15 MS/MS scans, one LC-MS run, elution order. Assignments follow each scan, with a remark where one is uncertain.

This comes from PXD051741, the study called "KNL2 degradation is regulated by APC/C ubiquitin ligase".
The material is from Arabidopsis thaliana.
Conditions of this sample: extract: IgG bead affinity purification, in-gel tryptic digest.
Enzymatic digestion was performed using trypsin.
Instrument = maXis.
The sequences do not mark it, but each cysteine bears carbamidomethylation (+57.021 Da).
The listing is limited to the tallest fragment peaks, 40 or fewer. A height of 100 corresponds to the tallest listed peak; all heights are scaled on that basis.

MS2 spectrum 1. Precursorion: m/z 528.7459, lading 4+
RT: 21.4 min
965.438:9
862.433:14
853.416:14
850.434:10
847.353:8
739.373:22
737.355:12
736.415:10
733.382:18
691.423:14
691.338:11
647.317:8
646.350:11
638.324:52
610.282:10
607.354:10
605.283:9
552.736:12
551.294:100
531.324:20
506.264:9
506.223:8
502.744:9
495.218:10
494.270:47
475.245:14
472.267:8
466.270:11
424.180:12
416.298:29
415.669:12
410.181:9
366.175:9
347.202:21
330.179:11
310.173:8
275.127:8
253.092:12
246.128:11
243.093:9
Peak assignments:
* 416.298 = y3 +LRK
* 531.324 = y4 +D
* 646.350 = y5 +D
* 733.382 = y6 +S
* 862.433 = y7 +E
* 847.353 = b7
* 424.180 = b7 2+
* 552.736 = b9-H2O 2+
* 246.128 = a2
Ranking:
  CIHHSPDFQQESDDLRK (prob. 90%)
Monoisotopic mass: 2110.9491 Da
Residues the ladder does not order: C1-D7, F8-Q10, L15-K17

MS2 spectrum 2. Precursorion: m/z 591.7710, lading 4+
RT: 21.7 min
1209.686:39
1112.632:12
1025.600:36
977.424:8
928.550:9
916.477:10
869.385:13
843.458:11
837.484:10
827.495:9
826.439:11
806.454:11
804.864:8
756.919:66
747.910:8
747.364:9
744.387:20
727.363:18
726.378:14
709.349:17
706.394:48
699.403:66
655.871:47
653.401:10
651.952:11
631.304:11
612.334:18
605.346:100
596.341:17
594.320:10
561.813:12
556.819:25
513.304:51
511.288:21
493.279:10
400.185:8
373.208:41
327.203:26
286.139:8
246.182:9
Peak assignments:
* 246.182 = y2 +VK
* 804.864 = y14 2+
* 869.385 = y15 2+ +E
* 977.424 = y17 2+ +SE
* 651.952 = y17 3+
Ranking:
  EPLASEEDGTKDESEEKEDVK (prob. 90%)
Monoisotopic mass: 2363.0500 Da
Residues the ladder does not order: E1-A4, S5-E6, D8-D19, V20-K21

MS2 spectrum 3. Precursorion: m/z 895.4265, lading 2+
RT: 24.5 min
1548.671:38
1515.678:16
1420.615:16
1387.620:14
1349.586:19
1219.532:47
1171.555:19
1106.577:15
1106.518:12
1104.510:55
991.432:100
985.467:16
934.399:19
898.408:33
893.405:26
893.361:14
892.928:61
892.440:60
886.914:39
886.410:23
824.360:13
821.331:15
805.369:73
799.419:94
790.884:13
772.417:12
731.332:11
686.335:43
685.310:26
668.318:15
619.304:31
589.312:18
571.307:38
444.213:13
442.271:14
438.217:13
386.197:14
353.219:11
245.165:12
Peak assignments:
* 619.304 = y5
* 805.369 = y7 +GE
* 991.432 = y9 +GE
* 1104.510 = y10 +L
* 1219.532 = y11 +D
* 1548.671 = y14 +EAE
* 442.271 = b4
* 571.307 = b5 +E
* 686.335 = b6 +D
* 799.419 = b7 +L
* 1171.555 = b11
* 1387.620 = b13 +SE
* 1515.678 = b14 +Q
* 353.219 = b3-H2O
* 668.318 = b6-H2O
* 685.310 = b13-H2O 2+
* 886.914 = precursor-NH3 2+
Ranking:
  KLEAEDLGEGESEQQK (prob. 99%)
Monoisotopic mass: 1788.8378 Da
Residues the ladder does not order: K1-L2, E3-A4, G8-E9, G10-E11, S12-E13, Q15-K16

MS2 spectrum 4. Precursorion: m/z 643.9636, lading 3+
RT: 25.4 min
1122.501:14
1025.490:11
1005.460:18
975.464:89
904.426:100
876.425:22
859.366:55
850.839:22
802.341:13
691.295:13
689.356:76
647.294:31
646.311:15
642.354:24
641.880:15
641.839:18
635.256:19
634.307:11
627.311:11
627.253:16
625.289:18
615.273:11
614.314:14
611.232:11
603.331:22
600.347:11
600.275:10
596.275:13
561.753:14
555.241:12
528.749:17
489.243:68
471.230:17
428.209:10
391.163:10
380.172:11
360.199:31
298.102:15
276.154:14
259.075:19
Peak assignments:
* 802.341 = y14 2+
* 859.366 = y15 2+ +N
* 1122.501 = b10
* 561.753 = b10 2+
* 850.839 = y15-NH3 2+
Ranking:
  VINAWDNHGDSAKDEMK (prob. 60%)

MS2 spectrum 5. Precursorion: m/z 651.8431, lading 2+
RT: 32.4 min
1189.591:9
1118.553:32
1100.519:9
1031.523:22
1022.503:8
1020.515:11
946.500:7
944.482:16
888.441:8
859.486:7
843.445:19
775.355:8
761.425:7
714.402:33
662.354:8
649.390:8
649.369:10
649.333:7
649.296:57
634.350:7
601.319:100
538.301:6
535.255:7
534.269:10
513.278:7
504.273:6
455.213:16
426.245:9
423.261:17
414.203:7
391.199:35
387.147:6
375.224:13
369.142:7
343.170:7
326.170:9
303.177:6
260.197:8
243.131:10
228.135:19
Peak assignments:
* 375.224 = y3 +VEK
* 601.319 = y5 +PE
* 714.402 = y6 +L
* 843.445 = y7 +E
* 1031.523 = y9 +ST
* 1118.553 = y10 +S
* 1189.591 = y11 +A
* 326.170 = int PEV
* 455.213 = int PEVE
Ranking:
  LASSTELPEVEK (prob. 99%)
Monoisotopic mass: 1301.6715 Da
Residues the ladder does not order: S4-T5, P8-E9, V10-K12

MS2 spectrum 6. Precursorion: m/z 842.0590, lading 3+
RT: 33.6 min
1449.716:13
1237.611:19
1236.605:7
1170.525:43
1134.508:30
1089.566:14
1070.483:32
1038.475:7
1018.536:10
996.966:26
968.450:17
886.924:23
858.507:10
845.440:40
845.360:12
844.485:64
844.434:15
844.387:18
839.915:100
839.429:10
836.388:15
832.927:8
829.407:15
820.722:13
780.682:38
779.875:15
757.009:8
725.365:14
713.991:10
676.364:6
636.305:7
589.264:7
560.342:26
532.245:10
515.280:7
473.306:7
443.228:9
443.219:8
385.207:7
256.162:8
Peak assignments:
* 636.305 = y11 2+
* 779.875 = y14 2+ +TSV
* 829.407 = y15 2+ +V
* 886.924 = y16 2+ +D
* 968.450 = y17 2+ +Y
* 996.966 = y18 2+ +G
* 1070.483 = y19 2+ +M[+15.9949]
* 757.009 = y20 3+ +E
* 1170.525 = y21 2+ +A
* 780.682 = y21 3+
* 256.162 = b3 +ALA
* 385.207 = b4 +E
* 532.245 = b5 +M[+15.9949]
* 589.264 = b6 +G
* 820.722 = precursor-CH4SO 3+
* 836.388 = precursor-NH3 3+
Ranking:
  ALAEM[+15.9949]GYDVTSVHGNLTESDRDK (prob. 90%)
Monoisotopic mass: 2523.1547 Da
Residues the ladder does not order: A1-L2, T10-V12, H13-K23

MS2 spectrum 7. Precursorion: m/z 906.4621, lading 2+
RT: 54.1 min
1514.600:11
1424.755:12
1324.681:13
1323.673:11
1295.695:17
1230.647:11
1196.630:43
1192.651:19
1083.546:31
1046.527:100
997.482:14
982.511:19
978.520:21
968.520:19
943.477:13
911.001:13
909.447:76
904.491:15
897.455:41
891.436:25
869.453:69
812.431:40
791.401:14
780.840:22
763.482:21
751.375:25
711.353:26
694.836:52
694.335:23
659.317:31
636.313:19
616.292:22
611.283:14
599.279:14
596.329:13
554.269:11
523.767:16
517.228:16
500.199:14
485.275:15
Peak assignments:
* 812.431 = y7
* 869.453 = y8 +G
* 968.520 = y9 +V
* 1083.546 = y10 +D
* 1196.630 = y11 +I
* 1295.695 = y12 +V
* 1424.755 = y13 +E
* 517.228 = b5
* 616.292 = b6 +V
* 943.477 = b9 +IDV
* 500.199 = b5-NH3
* 897.455 = precursor-H2O 2+
Ranking:
  QSTAEVIDVGPPADWVK (prob. 90%)
Monoisotopic mass: 1810.9101 Da
Residues the ladder does not order: Q1-A4, P11-K17

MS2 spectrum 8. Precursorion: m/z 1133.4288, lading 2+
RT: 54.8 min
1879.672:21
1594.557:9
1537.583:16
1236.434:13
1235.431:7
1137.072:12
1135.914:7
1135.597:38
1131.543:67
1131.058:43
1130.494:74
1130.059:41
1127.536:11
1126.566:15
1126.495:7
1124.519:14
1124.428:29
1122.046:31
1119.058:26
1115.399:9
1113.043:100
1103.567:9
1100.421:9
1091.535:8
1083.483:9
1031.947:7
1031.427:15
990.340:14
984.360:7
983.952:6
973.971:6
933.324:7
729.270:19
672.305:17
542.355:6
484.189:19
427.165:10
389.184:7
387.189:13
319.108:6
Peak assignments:
* 427.165 = y4
* 484.189 = y5 +G
* 729.270 = y8 +GGM
* 933.324 = y10 +GM[+15.9949]
* 990.340 = y11 +G
* 1235.431 = y14 +GGM
* 1594.557 = y19
* 1879.672 = y22 +PGM
* 387.189 = b4
* 672.305 = b7 +PGM
* 1031.427 = b12
* 1537.583 = b18
* 1124.428 = precursor-H2O 2+
* 319.108 = int GGM[+15.9949]G
Ranking:
  EVASPGMGGGGMGGMGGM[+15.9949]GGMGGM[+15.9949]GF (prob. 85%)
Monoisotopic mass: 2264.8451 Da
Residues the ladder does not order: E1-S4, P5-M7, G8-M12, G13-M15, G17-M18, G19-M21, G23-F26

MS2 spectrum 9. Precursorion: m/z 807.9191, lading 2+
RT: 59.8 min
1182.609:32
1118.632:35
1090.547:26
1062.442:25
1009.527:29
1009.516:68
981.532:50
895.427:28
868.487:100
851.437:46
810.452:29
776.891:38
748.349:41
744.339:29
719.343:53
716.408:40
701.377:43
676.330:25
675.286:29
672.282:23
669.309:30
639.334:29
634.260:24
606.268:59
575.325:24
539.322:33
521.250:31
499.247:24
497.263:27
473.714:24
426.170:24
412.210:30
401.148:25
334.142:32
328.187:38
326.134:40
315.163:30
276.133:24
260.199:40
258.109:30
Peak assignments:
* 260.199 = y2 +LK
* 868.487 = y7
* 1118.632 = y9 +HL
* 334.142 = b3 +FGE
* 634.260 = b5 +YH
* 521.250 = b8 2+ +LFF
* 669.309 = b11-H2O 2+
* 606.268 = a5
Ranking:
  FGEYHLFFSNLLK (prob. 95%)
Monoisotopic mass: 1613.8242 Da
Protein: Vacuolar protein sorting-associated protein 45 homolog (VPS45, O49048)
Residues the ladder does not order: F1-E3, S9-L11, L12-K13

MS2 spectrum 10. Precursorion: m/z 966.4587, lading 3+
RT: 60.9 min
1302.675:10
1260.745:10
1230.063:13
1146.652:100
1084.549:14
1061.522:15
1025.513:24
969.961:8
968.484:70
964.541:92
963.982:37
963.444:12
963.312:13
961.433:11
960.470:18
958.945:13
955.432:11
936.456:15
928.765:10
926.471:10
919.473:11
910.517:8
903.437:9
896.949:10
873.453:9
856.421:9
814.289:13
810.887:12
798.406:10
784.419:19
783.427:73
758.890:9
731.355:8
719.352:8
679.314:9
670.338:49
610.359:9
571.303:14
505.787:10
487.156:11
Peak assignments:
* 610.359 = y5
* 505.787 = y9 2+
* 1230.063 = y21 2+
* 928.765 = y24 3+ +PEV
* 955.432 = b9
* 963.444 = y16-NH3 2+
* 960.470 = precursor-H2O 3+
Ranking:
  LPEVNEEGSQWTDCELTDAINLVHK (prob. 60%)

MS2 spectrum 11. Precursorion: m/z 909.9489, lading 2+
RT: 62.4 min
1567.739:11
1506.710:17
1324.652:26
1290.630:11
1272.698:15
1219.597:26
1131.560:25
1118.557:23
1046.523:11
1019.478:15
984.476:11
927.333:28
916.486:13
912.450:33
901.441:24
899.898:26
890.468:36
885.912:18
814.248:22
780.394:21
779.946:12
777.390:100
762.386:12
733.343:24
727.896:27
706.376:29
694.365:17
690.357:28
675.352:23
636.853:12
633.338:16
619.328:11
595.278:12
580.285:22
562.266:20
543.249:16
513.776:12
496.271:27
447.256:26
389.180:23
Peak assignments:
* 619.328 = y5
* 1019.478 = y9
* 1118.557 = y10 +V
* 1219.597 = y11 +T
* 1290.630 = y12 +A
* 1506.710 = y14 +SE
* 901.441 = precursor-NH3 2+
Ranking:
  QAISEATVDDAVAEIMR (prob. 90%)
Monoisotopic mass: 1817.8829 Da
Residues the ladder does not order: Q1-I3, S4-E5, D9-V12, A13-R17

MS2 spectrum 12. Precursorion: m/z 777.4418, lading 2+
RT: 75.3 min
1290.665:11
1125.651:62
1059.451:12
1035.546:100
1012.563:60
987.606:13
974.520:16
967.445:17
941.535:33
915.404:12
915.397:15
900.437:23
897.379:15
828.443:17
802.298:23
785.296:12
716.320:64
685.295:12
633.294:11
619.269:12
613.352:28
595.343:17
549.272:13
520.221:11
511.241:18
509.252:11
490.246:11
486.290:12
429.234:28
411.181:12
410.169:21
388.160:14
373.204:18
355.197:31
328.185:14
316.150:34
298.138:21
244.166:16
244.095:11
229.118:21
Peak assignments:
* 244.166 = y2 +PK
* 373.204 = y3 +E
* 486.290 = y4 +L
* 828.443 = y7 +QDV
* 941.535 = y8 +L
* 1012.563 = y9 +A
* 1125.651 = y10 +L
* 316.150 = b3 +DTV
* 429.234 = b4 +L
* 613.352 = b6 +LA
* 355.197 = y3-H2O
* 298.138 = b3-H2O
* 595.343 = b6-H2O
* 328.185 = int DVL
Ranking:
  DTVLLALQDVLEPK (prob. 99%)
Monoisotopic mass: 1552.8712 Da
Residues the ladder does not order: D1-V3, Q8-V10, P13-K14

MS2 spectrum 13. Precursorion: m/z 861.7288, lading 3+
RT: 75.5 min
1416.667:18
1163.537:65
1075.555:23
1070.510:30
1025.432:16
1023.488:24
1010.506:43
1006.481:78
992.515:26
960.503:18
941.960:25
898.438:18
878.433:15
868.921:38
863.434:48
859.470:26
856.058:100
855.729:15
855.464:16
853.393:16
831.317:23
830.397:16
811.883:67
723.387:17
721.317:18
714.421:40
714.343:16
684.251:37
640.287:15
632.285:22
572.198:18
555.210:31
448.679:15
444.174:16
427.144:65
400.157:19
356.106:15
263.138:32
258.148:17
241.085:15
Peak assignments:
* 811.883 = y13 2+
* 941.960 = y15 2+ +FL
* 1006.481 = y16 2+ +E
* 1070.510 = y17 2+ +Q
* 1163.537 = y19 2+ +DA
* 444.174 = b4
* 241.085 = b2-NH3
* 356.106 = b3-NH3
* 427.144 = b4-NH3
* 555.210 = b5-NH3
* 684.251 = b6-NH3
* 831.317 = b7-NH3
* 855.729 = precursor-H2O 3+
* 856.058 = precursor-NH3 3+
Ranking:
  QEDAQEFLSFIM[+15.9949]DQMHDELLK (prob. 55%)
  QEDAQEFLSFIMDQM[+15.9949]HDELLK (prob. 35%)
These differ only in where the modification sits.

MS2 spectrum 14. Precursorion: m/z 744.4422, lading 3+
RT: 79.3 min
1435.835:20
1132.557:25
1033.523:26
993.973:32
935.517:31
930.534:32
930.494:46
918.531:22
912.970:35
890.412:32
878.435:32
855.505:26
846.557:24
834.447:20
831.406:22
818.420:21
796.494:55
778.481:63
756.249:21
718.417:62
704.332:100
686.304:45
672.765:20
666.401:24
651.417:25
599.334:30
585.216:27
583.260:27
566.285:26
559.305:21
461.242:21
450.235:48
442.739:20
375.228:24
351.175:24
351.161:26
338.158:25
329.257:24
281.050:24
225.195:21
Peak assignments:
* 461.242 = y4
* 704.332 = y6 +NE
* 930.494 = y8 +LL
* 1435.835 = y13
* 718.417 = y13 2+
* 796.494 = b9
* 778.481 = b9-H2O
Ranking:
  VTIGALGAIPPLVVLLNEGTQR (prob. 60%)

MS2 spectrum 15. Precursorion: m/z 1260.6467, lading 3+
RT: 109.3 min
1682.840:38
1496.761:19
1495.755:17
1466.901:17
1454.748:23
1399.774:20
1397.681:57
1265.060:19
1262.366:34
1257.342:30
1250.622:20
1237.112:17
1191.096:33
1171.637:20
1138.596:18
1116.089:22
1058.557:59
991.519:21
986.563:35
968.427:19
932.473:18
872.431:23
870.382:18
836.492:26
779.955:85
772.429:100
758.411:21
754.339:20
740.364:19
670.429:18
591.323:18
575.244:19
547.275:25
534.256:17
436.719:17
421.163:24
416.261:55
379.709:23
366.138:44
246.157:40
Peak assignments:
* 246.157 = y2 +AR
* 416.261 = y4 +GI
* 772.429 = y7 +DQL
* 986.563 = y9 +TI
* 1171.637 = y11 +NA
* 1399.774 = y13 +VE
* 1454.748 = y27 2+
* 575.244 = b5
Ranking:
  AM[+15.9949]LQDIAILTGAEYLAMDMSLLVENATIDQLGIAR (prob. 55%)